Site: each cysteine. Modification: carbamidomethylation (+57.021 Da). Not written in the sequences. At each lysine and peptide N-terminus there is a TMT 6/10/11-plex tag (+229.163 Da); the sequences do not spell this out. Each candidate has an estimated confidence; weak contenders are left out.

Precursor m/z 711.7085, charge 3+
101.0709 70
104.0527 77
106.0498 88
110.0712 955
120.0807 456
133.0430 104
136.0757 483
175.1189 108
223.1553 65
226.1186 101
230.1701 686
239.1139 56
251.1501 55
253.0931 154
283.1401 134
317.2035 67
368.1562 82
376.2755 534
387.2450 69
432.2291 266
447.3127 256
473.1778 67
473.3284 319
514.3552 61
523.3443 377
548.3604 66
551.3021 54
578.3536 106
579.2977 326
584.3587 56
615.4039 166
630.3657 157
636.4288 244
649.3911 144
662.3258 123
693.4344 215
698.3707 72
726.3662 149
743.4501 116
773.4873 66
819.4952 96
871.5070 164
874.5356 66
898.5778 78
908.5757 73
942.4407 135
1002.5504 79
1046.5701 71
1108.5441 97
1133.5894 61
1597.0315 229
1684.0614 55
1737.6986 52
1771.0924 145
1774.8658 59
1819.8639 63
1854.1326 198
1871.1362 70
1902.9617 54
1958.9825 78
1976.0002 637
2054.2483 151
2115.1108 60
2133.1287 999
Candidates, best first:
#1 SEIAIQMMMHMQPK (0.99)
Modifications: only the fixed ones
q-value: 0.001
Taxon: Homo sapiens
Observed mass: 2132.104 Da
Assignments:
y1+: 376.2755
y2+: 473.3284
b1+: 317.2035
b4+: 630.3657
b5+: 743.4501
b6+: 871.5070
b7+: 1002.5504
b8+: 1133.5894
y3-NH3+: 584.3587
Imm-Q: 101.0709
Imm-M: 104.0527
Imm-H: 110.0712
cleaved tag: 230.1701

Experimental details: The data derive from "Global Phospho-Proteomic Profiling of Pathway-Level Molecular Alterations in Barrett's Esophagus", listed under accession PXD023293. Source species: Homo sapiens. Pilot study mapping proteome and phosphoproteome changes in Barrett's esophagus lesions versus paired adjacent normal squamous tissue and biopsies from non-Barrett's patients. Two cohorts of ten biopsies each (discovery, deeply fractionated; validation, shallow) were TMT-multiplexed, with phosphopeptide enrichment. Conditions of this sample: material: esophageal biopsy; multiplexed: Barrett's esophagus, paired adjacent normal and non-Barrett's control biopsies. The protein sample was treated with trypsin for digestion. The instrument used was Q Exactive HF-X. Processing: isotope clusters collapsed and converted to charge 1; other peaks left as measured.